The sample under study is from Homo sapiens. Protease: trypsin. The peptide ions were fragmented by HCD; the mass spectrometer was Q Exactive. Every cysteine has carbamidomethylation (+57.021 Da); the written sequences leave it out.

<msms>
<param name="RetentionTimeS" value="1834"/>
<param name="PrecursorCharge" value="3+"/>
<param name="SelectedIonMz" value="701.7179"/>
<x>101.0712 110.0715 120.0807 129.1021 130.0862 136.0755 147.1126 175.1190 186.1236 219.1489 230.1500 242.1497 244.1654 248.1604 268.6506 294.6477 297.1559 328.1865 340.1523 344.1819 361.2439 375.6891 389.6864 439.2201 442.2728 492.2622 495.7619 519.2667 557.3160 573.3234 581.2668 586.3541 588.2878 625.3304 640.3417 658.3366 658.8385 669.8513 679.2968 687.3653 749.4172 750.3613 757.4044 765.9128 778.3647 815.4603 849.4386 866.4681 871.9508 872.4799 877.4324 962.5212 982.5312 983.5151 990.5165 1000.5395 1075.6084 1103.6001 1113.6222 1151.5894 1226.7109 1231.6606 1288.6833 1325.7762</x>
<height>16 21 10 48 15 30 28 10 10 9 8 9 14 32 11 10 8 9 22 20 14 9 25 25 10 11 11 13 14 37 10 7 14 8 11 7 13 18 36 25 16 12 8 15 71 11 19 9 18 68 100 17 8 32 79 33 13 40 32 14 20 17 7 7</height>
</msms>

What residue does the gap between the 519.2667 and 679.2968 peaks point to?
Here the gap is 160.0301, a match for cysteine (C) with carbamidomethylation with its residue mass of 160.0306.

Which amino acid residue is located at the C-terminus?
Residue: lysine (K).

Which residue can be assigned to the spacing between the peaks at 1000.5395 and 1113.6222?
It works out to 113.0827, which fits leucine or isoleucine (L/I) (residue mass 113.0841).

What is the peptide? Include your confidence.
1. RAYQCVVLLQGKNPDITK, near certain, 99%

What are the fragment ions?
101.0712 (imm Q), 129.1021 (y(1)-H2O), 130.0862 (y(1)-NH3), 136.0755 (imm Y), 147.1126 (y(1)), 186.1236 (GK internal), 230.1500 (y(2)-H2O), 242.1497 (LQ internal), 248.1604 (y(2)), 340.1523 (b(5) 2+), 361.2439 (y(3)), 389.6864 (b(6) 2+), 439.2201 (b(7) 2+), 492.2622 (y(9)-NH3 2+), 495.7619 (b(8) 2+), 519.2667 (b(4)), 557.3160 (y(10) 2+), 573.3234 (y(5)), 679.2968 (b(5)), 687.3653 (y(6)), 757.4044 (b(13)-NH3 2+), 765.9128 (b(13) 2+), 778.3647 (b(6)), 815.4603 (y(7)), 849.4386 (a(7)), 871.9508 (b(15) 2+), 872.4799 (y(8)), 877.4324 (b(7)), 962.5212 (a(8)), 982.5312 (y(9)-H2O), 983.5151 (y(9)-NH3), 990.5165 (b(8)), 1000.5395 (y(9)), 1075.6084 (a(9)), 1103.6001 (b(9)), 1113.6222 (y(10)), 1226.7109 (y(11)), 1231.6606 (b(10)), 1288.6833 (b(11)), 1325.7762 (y(12))

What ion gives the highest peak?
It is b(7) at m/z 877.4324: the first 7 residues (RAYQCVV), charge 1+.

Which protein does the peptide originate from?
Arginine--tRNA ligase, cytoplasmic (RARS1, P54136), residues 289 to 306.

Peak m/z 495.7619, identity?
The identity of the m/z 495.7619 peak is b(8) 2+: the first 8 residues (RAYQCVVL), charge 2+.